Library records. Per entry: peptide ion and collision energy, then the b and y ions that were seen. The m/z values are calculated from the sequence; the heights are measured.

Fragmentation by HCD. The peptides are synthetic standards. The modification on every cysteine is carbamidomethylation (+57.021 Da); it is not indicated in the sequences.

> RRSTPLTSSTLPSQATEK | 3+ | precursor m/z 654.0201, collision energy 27
mz[147.113]=23 <y1>
mz[251.148]=6 <b4(2+)>
mz[276.155]=14 <y2>
mz[356.217]=6 <b6(2+)>
mz[377.203]=12 <y3>
mz[380.695]=9 <y7(2+)>
mz[406.741]=8 <b7(2+)>
mz[437.237]=4 <y8(2+)>
mz[448.240]=8 <y4>
mz[450.257]=8 <b8(2+)>
mz[493.773]=6 <b9(2+)>
mz[544.296]=16 <b10(2+)>
mz[600.838]=100 <b11(2+)>
mz[649.365]=7 <b12(2+)>
mz[663.331]=4 <y6>
mz[692.881]=8 <b13(2+)>
mz[756.910]=18 <b14(2+)>
mz[760.384]=56 <y7>
mz[792.429]=30 <b15(2+)>
mz[842.952]=28 <b16(2+)>
mz[873.468]=7 <y8>
mz[907.474]=57 <b17(2+)>
mz[974.515]=5 <y9>
mz[1061.547]=5 <y10>
mz[1148.579]=5 <y11>
mz[1200.670]=3 <b11>

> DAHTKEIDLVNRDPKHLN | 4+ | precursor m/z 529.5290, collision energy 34
mz[133.061]=92 <y1>
mz[185.096]=3 <b5(3+)>
mz[187.071]=17 <b2>
mz[228.110]=2 <b6(3+)>
mz[246.145]=21 <y2>
mz[277.140]=4 <b5(2+)>
mz[304.679]=100 <y5(2+)>
mz[324.130]=46 <b3>
mz[341.661]=28 <b6(2+)>
mz[383.204]=39 <y3>
mz[398.203]=21 <b7(2+)>
mz[402.563]=3 <y10(3+)>
mz[425.178]=21 <b4>
mz[440.243]=2 <y7(2+)>
mz[455.717]=24 <b8(2+)>
mz[478.600]=3 <y12(3+)>
mz[497.265]=19 <y8(2+)>
mz[503.255]=22 <b13(3+)>
mz[511.299]=5 <y4>
mz[512.259]=7 <b9(2+)>
mz[546.799]=20 <y9(2+)>
mz[553.273]=11 <b5>
mz[564.313]=3 <y14(3+)>
mz[578.304]=4 <b15(3+)>
mz[597.995]=9 <y15(3+)>
mz[603.341]=23 <y10(2+)>
mz[608.352]=27 <y5>
mz[623.990]=6 <b16(3+)>
mz[643.682]=8 <y16(3+)>
mz[660.855]=31 <y11(2+)>
mz[661.685]=4 <b17(3+)>
mz[667.361]=3 <y17(3+)>
mz[682.315]=12 <b6>
mz[696.865]=4 <b12(2+)>
mz[717.397]=8 <y12(2+)>
mz[754.379]=21 <b13(2+)>
mz[781.918]=4 <y13(2+)>
mz[795.400]=4 <b7>
mz[866.952]=3 <b15(2+)>
mz[910.427]=4 <b8>

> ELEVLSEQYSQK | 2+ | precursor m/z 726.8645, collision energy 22
mz[147.113]=8 <y1>
mz[243.134]=22 <b2>
mz[275.171]=5 <y2>
mz[362.203]=24 <y3>
mz[372.177]=41 <b3>
mz[471.245]=33 <b4>
mz[491.746]=4 <y8(2+)>
mz[525.267]=16 <y4>
mz[541.280]=5 <y9(2+)>
mz[584.329]=24 <b5>
mz[605.801]=9 <y10(2+)>
mz[653.325]=18 <y5>
mz[662.343]=2 <y11(2+)>
mz[671.361]=5 <b6>
mz[782.368]=24 <y6>
mz[800.404]=2 <b7>
mz[869.400]=100 <y7>
mz[928.462]=4 <b8>
mz[982.484]=71 <y8>
mz[1081.552]=24 <y9>
mz[1091.526]=4 <b9>
mz[1178.558]=1 <b10>
mz[1210.595]=16 <y10>
mz[1306.616]=1 <b11>

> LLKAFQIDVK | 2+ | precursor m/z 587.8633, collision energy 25
mz[227.175]=15 <b2>
mz[246.181]=57 <y2>
mz[351.221]=1 <b6(2+)>
mz[355.270]=6 <b3>
mz[361.208]=6 <y3>
mz[407.763]=1 <b7(2+)>
mz[426.307]=15 <b4>
mz[465.276]=3 <b8(2+)>
mz[474.292]=4 <y4>
mz[474.779]=100 <y8(2+)>
mz[514.811]=1 <b9(2+)>
mz[531.321]=24 <y9(2+)>
mz[573.376]=5 <b5>
mz[701.434]=4 <b6>
mz[749.419]=23 <y6>
mz[814.519]=3 <b7>
mz[820.456]=51 <y7>
mz[929.545]=34 <b8>
mz[948.551]=33 <y8>
mz[1028.614]=6 <b9>
mz[1061.635]=2 <y9>

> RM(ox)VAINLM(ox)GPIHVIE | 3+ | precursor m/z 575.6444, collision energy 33
mz[148.060]=35 <y1>
mz[202.110]=1 <b3(2+)>
mz[237.628]=16 <b4(2+)>
mz[261.145]=12 <y2>
mz[294.170]=11 <b5(2+)>
mz[304.144]=2 <b2>
mz[351.192]=11 <b6(2+)>
mz[354.208]=2 <y6(2+)>
mz[360.213]=1 <y3>
mz[382.719]=6 <y7(2+)>
mz[403.212]=15 <b3>
mz[407.734]=15 <b7(2+)>
mz[456.236]=3 <y8(2+)>
mz[474.249]=46 <b4>
mz[481.252]=3 <b8(2+)>
mz[497.272]=17 <y4>
mz[512.778]=3 <y9(2+)>
mz[587.333]=44 <b5>
mz[610.356]=2 <y5>
mz[683.360]=26 <b12(2+)>
mz[701.376]=100 <b6>
mz[707.409]=7 <y6>
mz[732.894]=8 <b13(2+)>
mz[764.430]=37 <y7>
mz[789.436]=3 <b14(2+)>
mz[814.460]=23 <b7>
mz[911.466]=18 <y8>
mz[961.496]=2 <b8>
mz[1018.517]=1 <b9>
mz[1024.550]=3 <y9>
mz[1138.593]=1 <y10>
mz[1228.654]=2 <b11>

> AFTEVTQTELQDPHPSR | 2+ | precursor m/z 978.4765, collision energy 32
mz[175.119]=5 <y1>
mz[219.113]=9 <b2>
mz[262.151]=2 <y2>
mz[320.160]=9 <b3>
mz[359.204]=27 <y3>
mz[449.203]=12 <b4>
mz[496.263]=2 <y4>
mz[548.271]=6 <b5>
mz[593.315]=100 <y5>
mz[649.319]=3 <b6>
mz[654.321]=1 <y11(2+)>
mz[704.844]=2 <y12(2+)>
mz[708.342]=8 <y6>
mz[754.379]=2 <y13(2+)>
mz[777.378]=2 <b7>
mz[836.401]=7 <y7>
mz[869.424]=3 <y15(2+)>
mz[878.425]=2 <b8>
mz[891.421]=1 <b16(2+)>
mz[949.485]=11 <y8>
mz[1007.468]=1 <b9>
mz[1078.528]=10 <y9>
mz[1120.552]=1 <b10>
mz[1179.575]=20 <y10>
mz[1248.611]=1 <b11>
mz[1307.634]=10 <y11>
mz[1363.638]=1 <b12>
mz[1408.682]=29 <y12>
mz[1507.750]=6 <y13>
mz[1597.749]=2 <b14>
mz[1636.792]=2 <y14>
mz[1737.840]=2 <y15>

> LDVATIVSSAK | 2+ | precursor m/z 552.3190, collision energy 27
mz[147.113]=21 <y1>
mz[229.118]=67 <b2>
mz[328.187]=39 <b3>
mz[392.214]=20 <y4>
mz[399.224]=12 <b4>
mz[491.282]=28 <y5>
mz[500.271]=8 <b5>
mz[604.366]=29 <y6>
mz[705.414]=95 <y7>
mz[776.451]=100 <y8>
mz[875.520]=60 <y9>
mz[990.547]=36 <y10>

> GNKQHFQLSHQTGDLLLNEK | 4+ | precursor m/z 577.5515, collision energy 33
mz[147.113]=41 <y1>
mz[172.072]=11 <b2>
mz[276.155]=18 <y2>
mz[283.146]=17 <b5(2+)>
mz[300.167]=4 <b3>
mz[308.687]=9 <y5(2+)>
mz[356.680]=11 <b6(2+)>
mz[390.198]=58 <y3>
mz[393.200]=11 <b10(3+)>
mz[420.709]=7 <b7(2+)>
mz[428.225]=8 <b4>
mz[435.886]=31 <b11(3+)>
mz[469.569]=11 <b12(3+)>
mz[488.576]=5 <b13(3+)>
mz[503.282]=100 <y4>
mz[520.767]=5 <b9(2+)>
mz[526.918]=34 <b14(3+)>
mz[564.613]=5 <b15(3+)>
mz[565.284]=35 <b5>
mz[589.297]=48 <b10(2+)>
mz[602.308]=4 <b16(3+)>
mz[616.366]=57 <y5>
mz[627.327]=9 <y16(3+)>
mz[634.336]=12 <y11(2+)>
mz[653.326]=15 <b11(2+)>
mz[677.852]=12 <y12(2+)>
mz[712.353]=6 <b6>
mz[712.711]=14 <y18(3+)>
mz[729.451]=23 <y6>
mz[734.394]=11 <y13(2+)>
mz[789.874]=62 <b14(2+)>
mz[798.423]=7 <y14(2+)>
mz[840.411]=5 <b7>
mz[844.477]=13 <y7>
mz[846.416]=47 <b15(2+)>
mz[871.957]=7 <y15(2+)>
mz[901.499]=40 <y8>
mz[902.958]=17 <b16(2+)>
mz[953.495]=6 <b8>
mz[1002.547]=31 <y9>
mz[1040.527]=7 <b9>
mz[1130.605]=5 <y10>

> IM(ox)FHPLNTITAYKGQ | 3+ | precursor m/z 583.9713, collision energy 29
mz[147.076]=6 <y1>
mz[204.098]=3 <y2>
mz[261.127]=5 <b2>
mz[283.650]=1 <y5(2+)>
mz[321.657]=1 <b5(2+)>
mz[332.193]=24 <y3>
mz[334.174]=6 <y6(2+)>
mz[378.199]=3 <b6(2+)>
mz[390.716]=1 <y7(2+)>
mz[408.195]=2 <b3>
mz[435.221]=15 <b7(2+)>
mz[485.744]=25 <b8(2+)>
mz[495.256]=33 <y4>
mz[542.286]=1 <b9(2+)>
mz[545.254]=15 <b4>
mz[566.293]=28 <y5>
mz[592.810]=3 <b10(2+)>
mz[642.307]=2 <b5>
mz[667.341]=100 <y6>
mz[745.394]=2 <y13(2+)>
mz[755.391]=8 <b6>
mz[780.425]=9 <y7>
mz[818.911]=2 <y14(2+)>
mz[869.434]=10 <b7>
mz[881.473]=7 <y8>
mz[970.482]=32 <b8>
mz[995.516]=2 <y9>
mz[1083.566]=3 <b9>
mz[1205.652]=1 <y11>

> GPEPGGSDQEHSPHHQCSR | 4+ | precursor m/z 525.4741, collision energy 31
mz[155.081]=20 <b2>
mz[175.119]=1 <y1>
mz[284.124]=14 <b3>
mz[344.153]=6 <y5(2+)>
mz[412.683]=1 <y6(2+)>
mz[422.182]=1 <y3>
mz[461.209]=4 <y7(2+)>
mz[468.206]=1 <y11(3+)>
mz[504.725]=3 <y8(2+)>
mz[506.548]=1 <y12(3+)>
mz[535.559]=1 <y13(3+)>
mz[550.240]=3 <y4>
mz[554.566]=4 <y14(3+)>
mz[573.255]=4 <y9(2+)>
mz[573.573]=11 <y15(3+)>
mz[582.252]=1 <b7>
mz[605.924]=100 <y16(3+)>
mz[637.776]=1 <y10(2+)>
mz[638.265]=1 <b13(2+)>
mz[687.299]=3 <y5>
mz[701.805]=3 <y11(2+)>
mz[759.319]=2 <y12(2+)>
mz[802.835]=1 <y13(2+)>
mz[824.358]=1 <y6>
mz[831.345]=3 <y14(2+)>
mz[859.856]=12 <y15(2+)>
mz[921.411]=2 <y7>